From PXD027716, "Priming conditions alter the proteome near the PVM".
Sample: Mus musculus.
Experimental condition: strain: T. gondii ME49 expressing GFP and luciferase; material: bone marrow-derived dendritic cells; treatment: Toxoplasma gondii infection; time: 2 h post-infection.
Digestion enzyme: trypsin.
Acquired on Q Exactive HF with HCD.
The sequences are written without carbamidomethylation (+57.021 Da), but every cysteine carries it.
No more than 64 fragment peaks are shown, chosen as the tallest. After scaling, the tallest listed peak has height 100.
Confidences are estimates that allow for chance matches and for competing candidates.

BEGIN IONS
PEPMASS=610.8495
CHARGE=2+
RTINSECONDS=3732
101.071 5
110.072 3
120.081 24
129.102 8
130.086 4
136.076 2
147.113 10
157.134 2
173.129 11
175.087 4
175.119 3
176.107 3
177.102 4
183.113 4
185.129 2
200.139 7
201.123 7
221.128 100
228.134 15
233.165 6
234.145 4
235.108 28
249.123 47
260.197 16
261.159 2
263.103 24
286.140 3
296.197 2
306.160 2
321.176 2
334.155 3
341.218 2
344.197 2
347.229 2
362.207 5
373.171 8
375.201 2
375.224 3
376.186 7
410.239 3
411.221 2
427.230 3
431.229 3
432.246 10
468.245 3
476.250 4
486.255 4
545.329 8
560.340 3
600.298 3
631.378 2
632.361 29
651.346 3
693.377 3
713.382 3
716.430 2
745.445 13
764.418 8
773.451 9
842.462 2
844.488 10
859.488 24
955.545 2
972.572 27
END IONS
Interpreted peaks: 147.113: y1, 260.197: y2, 375.224: y3, 432.246: y4, 545.329: y5, 632.361: y6, 745.445: y7, 859.488: y8, 972.572: y9, 249.123: b2, 362.207: b3, 476.250: b4, 129.102: y1-18, 130.086: y1-17, 842.462: y8-17, 955.545: y9-17, 344.197: b3-18, 221.128: a2, 173.129: internal-IS-28, 183.113: internal-IS-18, 200.139: internal-LN-28, 201.123: internal-IS, 228.134: internal-LN, 233.165: internal-FL-28, 261.159: internal-FL, 286.140: internal-LGD, 341.218: internal-LNI, 373.171: internal-SLGD, 375.201: internal-FLN, 120.081: Imm-F
Suggested sequence: TFLNISLGDIK
How sure: 99%
Mods: none
Elemental formula: C56H93N13O17
Bond coverage: 9 of 10
Observed mass: 1219.684 Da
Residues the ladder does not order: T1-F2
Likely also present: DFLAGGVAAAISK (2+), giving 234.145: y2, 263.103: b2, 347.229: y3, 376.186: b3, 560.340: y6, 716.430: y8, 773.451: y9, 844.488: y10